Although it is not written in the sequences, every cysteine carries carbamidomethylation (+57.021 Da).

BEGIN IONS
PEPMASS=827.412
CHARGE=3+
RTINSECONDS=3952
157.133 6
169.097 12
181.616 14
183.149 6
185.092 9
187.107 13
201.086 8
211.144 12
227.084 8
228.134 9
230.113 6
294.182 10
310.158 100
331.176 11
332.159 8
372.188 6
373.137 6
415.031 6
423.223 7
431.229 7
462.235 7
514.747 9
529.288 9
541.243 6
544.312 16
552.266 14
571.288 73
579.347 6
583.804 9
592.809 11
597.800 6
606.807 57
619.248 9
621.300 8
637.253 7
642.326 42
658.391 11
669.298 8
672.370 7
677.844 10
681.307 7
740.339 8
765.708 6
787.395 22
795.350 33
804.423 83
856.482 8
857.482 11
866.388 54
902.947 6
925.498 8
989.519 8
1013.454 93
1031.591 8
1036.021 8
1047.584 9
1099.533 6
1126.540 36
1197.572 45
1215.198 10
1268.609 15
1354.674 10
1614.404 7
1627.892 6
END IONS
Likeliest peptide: IPSFVGADK(+226.08)AAALFANEEEFK (confidence 0.90)
Calculated mass: 2479.2093 Da; Share of listed intensity explained: 56%
Identified fragments: a2 183.149, int. PS 185.092, b2 211.144, int. VGA 228.134, y2 294.182, int. PSF 332.159, int. NEE 373.137, y3 423.223, int. PSFV 431.229, int. ADK(+226.08) 541.243, b5 544.312, y4 552.266, b9++ 571.288, b10-H2O++ 597.800, b10++ 606.807, b11++ 642.326, b7 672.370, b12++ 677.844, y5 681.307, b8 787.395, y6 795.350, y7 866.388, y8 1013.454, y9 1126.540, y10 1197.572, y11 1268.609, b12 1354.674

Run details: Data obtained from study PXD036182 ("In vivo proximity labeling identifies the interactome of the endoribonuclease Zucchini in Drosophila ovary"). Sample species: Drosophila melanogaster. The proteins had been digested by trypsin. Fragmentation by HCD; spectra measured on Orbitrap Eclipse.